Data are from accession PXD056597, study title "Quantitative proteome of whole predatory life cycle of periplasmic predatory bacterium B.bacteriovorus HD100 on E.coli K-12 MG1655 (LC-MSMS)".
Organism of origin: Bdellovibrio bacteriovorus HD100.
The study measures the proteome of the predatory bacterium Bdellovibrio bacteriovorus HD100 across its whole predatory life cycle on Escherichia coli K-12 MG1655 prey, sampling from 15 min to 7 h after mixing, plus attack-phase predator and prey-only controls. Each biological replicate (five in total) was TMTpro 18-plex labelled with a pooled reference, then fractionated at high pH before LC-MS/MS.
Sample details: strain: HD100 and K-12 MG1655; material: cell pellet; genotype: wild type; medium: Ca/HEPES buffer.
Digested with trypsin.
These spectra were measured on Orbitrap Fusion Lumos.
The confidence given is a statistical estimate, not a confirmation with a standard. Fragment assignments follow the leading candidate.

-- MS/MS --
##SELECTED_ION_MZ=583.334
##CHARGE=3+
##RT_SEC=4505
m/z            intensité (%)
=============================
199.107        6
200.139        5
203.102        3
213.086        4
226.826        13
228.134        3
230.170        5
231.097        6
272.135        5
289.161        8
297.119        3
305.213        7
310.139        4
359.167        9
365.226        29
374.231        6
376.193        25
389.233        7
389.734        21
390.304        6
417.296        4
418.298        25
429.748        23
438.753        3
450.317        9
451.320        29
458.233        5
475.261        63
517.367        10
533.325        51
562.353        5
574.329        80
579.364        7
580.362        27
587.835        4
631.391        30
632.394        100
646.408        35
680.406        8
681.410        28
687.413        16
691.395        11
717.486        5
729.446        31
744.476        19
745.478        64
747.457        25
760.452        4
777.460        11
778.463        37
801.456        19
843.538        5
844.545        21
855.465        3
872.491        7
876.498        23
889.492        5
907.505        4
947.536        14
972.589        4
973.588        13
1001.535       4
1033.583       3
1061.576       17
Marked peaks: 289.16 = y3 | 376.19 = y4 | 475.26 = y5 | 574.33 = y6 | 687.41 = y7 | 801.46 = y8 | 872.49 = y9 | 1001.54 = y10 | 418.30 = b1 | 533.33 = b2 | 646.41 = b3 | 747.46 = b4 | 876.50 = b5 | 947.54 = b6 | 1061.58 = b7 | 272.14 = y3-NH3 | 359.17 = y4-NH3 | 458.23 = y5-NH3 | 855.47 = y9-NH3 | 729.45 = b4-H2O | 390.30 = a1 | 1033.58 = a7 | 200.14 = internal NI-CO | 203.10 = internal TE-CO | 213.09 = internal TE-H2O | 228.13 = internal NI | 231.10 = internal TE | 305.21 = intact tag
Candidate peptides: {"[TMTpro]-LDLTEANIVVSGGR": 0.99}
Elemental formula: C69[13C]7H131N19[15N]2O25 | Calculated monoisotopic mass: 1746.9801 Da | Bonds covered: 11 of 13 | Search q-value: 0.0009 | Protein match: Electron transfer flavoprotein subunit alpha (etfA, Q6MRQ3) | Neutral mass: 1746.980 Da